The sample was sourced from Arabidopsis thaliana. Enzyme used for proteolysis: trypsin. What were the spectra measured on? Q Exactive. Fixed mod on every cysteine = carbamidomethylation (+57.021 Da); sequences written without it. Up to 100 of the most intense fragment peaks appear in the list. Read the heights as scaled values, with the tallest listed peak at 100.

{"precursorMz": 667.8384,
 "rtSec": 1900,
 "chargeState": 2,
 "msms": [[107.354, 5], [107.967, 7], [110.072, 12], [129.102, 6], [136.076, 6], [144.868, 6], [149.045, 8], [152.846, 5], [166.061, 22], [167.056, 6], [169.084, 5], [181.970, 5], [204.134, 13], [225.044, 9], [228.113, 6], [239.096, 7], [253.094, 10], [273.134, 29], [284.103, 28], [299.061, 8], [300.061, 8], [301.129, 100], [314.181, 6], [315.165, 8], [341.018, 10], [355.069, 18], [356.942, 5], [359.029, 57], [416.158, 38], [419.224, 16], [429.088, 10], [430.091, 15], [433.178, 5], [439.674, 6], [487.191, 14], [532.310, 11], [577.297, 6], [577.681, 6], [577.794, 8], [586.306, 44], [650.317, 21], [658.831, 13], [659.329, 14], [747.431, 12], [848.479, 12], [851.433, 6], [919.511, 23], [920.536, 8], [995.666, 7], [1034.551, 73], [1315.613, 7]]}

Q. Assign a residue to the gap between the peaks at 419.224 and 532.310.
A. Gap 113.086: leucine or isoleucine (L/I), residue mass 113.084.

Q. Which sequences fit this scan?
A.
  YHDATSKLSQGK (prob. 0.99)

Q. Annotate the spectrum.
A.
| m/z | ion |
|---|---|
| 204.13 | y2 |
| 419.22 | y4 |
| 532.31 | y5 |
| 747.43 | y7 |
| 848.48 | y8 |
| 919.51 | y9 |
| 1034.55 | y10 |
| 586.31 | y11++ |
| 301.13 | b2 |
| 416.16 | b3 |
| 487.19 | b4 |
| 129.10 | y1-H2O |
| 314.18 | y3-H2O |
| 315.17 | y3-NH3 |
| 577.30 | y11-H2O++ |
| 577.79 | y11-NH3++ |
| 273.13 | a2 |
| 658.83 | precursor-H2O++ |
| 659.33 | precursor-NH3++ |
| 253.09 | int. HD |
| 110.07 | immonium H |
| 136.08 | immonium Y |

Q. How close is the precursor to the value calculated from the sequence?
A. Referenced to the computed m/z of 667.8386, the error is -0.3 ppm.

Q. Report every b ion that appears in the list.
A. b2, b3 and b4.

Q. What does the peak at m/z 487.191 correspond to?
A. mz=487.191; ion=b4; description=the first 4 residues (YHDA), charge 1+